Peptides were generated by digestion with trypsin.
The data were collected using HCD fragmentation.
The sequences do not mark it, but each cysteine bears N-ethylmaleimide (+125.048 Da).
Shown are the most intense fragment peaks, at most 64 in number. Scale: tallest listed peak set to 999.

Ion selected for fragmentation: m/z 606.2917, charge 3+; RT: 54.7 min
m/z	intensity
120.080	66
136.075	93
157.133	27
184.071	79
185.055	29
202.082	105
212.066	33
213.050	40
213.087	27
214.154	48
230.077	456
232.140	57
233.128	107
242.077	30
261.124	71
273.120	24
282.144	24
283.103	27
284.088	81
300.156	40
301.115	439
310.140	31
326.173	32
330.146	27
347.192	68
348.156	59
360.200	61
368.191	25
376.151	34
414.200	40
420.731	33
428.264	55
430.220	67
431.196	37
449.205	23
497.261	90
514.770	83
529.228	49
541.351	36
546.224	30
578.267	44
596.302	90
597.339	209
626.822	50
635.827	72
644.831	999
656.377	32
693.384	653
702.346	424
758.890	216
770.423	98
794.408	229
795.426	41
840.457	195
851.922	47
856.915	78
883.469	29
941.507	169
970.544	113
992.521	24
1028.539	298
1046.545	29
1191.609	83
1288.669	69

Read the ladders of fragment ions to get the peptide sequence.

A neutral mass of 1815.853 Da follows from the precursor at m/z 606.2917 with charge 3+.

Reading from the C-terminal end, the y series starts at water plus a proton (19.018):
y2 232.140: +213.122 = a gap that could be G + R, or N + V
y3 360.200: +128.060 = Q
y4 497.261: +137.061 = H
y6 693.384: +196.123 = a gap that could be P + V
y7 840.457: +147.073 = F
y8 941.507: +101.050 = T
y9 1028.539: +87.032 = S
y10 1191.609: +163.070 = Y
y11 1288.669: +97.060 = P
From the last y ion to the intact peptide (MH+): 528.19 = a gap that this step does not resolve

Reading the b ions from the N-terminus, with a proton (1.007) as the start:
b2 230.077: +229.070 = a gap that could be D + N
b3 301.115: +71.038 = A
b4 414.200: +113.085 = L/I
b5 529.228: +115.028 = D

These steps get as far as <gap 229.070>ALDPYSTF<gap 196.123>HQ<gap 213.122>, leaving the gaps open. L stands for leucine or isoleucine, which have the same mass.

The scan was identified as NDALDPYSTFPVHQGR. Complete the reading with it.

Gap 229.070 -> ND (229.070)
Gap 196.123 -> PV (196.121)
Gap 213.122 -> GR (213.123)
Total: 1815.854 Da calculated, 1815.853 Da from the precursor.

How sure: 99%
Peak identities: y11^2 = 644.831, y6 = 693.384, b2 = 230.077, b3 = 301.115, y12^2 = 702.346, y9 = 1028.539, y14^2 = 794.408, y13^2 = 758.890, y7 = 840.457, y8 = 941.507, PY-CO internal = 233.128, a2 = 202.082, imm. Y = 136.075, y4 = 497.261, y10^2 = 596.302, y9^2 = 514.770, y10 = 1191.609, b3-NH3 = 284.088, y11-H2O^2 = 635.827, PY internal = 261.124, y11 = 1288.669, y6^2 = 347.192, imm. F = 120.080, y3 = 360.200, PYS internal = 348.156, y2 = 232.140, b5 = 529.228, y15^2 = 851.922, DAL internal = 300.156, b4 = 414.200, b2-NH3 = 213.050, DPY internal = 376.151, y7^2 = 420.731, b2-H2O = 212.066, LDP internal = 326.173, b3-H2O = 283.103, PYS-H2O internal = 330.146, DP internal = 213.087, a3 = 273.120, PYST internal = 449.205